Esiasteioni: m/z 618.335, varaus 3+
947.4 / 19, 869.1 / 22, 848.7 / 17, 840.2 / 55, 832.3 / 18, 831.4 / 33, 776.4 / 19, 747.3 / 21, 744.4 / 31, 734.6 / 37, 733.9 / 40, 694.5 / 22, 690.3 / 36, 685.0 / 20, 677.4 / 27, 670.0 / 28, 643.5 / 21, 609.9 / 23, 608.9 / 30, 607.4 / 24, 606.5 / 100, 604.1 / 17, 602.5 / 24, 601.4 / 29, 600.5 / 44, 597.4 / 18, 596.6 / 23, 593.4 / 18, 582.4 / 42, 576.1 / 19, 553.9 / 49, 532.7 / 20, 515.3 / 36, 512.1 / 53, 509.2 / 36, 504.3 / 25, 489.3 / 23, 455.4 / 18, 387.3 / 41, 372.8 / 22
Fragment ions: {"y(4)": 593.4, "y(5)": 694.5, "y(8) 2+": 489.3, "y(9) 2+": 553.9, "y(11) 2+": 685.0, "y(12) 3+": 509.2, "b(7)": 747.3, "b(9)": 947.4, "b(15) 2+": 840.2, "y(5)-NH3": 677.4, "y(6)-NH3": 776.4}
What it could be:
#1 VGGDRFDEAIVTYVRR (prob. 99%)
PTMs: none
Molecular formula: C81H129N25O25
Cleavages seen: 8 of 15
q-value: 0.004
Stretches of unproven order: V1-D4, F6-D7, I10-V11, Y13-R15

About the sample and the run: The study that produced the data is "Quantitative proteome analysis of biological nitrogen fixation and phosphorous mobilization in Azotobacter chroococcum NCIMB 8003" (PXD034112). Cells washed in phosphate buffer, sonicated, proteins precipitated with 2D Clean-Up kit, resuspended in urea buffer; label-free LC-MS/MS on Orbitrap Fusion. Recorded for this sample: organism: Azotobacter chroococcum; strain: NCIMB 8003; material: cells. The proteins underwent trypsin digestion. The instrument was Orbitrap Fusion, and the fragmentation method was CID. Expect fragment mass errors of up to 0.5 m/z.